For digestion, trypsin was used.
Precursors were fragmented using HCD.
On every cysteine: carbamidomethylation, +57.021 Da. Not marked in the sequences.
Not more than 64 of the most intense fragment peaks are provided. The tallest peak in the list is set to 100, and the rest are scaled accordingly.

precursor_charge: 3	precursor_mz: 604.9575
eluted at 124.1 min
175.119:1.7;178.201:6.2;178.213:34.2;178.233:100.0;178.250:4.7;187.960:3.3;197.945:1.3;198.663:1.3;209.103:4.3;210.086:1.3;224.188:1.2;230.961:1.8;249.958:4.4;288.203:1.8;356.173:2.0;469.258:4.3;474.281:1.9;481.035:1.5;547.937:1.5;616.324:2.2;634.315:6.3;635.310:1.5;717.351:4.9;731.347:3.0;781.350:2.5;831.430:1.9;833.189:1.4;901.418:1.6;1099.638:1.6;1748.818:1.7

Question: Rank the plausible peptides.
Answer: HAFLFDTSLM(ox)CWLR
ID confidence: 99%
Competing matches: none

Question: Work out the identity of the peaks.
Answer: 634.32 [y4], 717.35 [y5-CH4SO], 469.26 [b4], 209.10 [b2], 731.35 [b6], 781.35 [y5], 616.32 [b5], 356.17 [b3], 474.28 [y3], 288.20 [y2], 175.12 [y1], 901.42 [b8-H2O]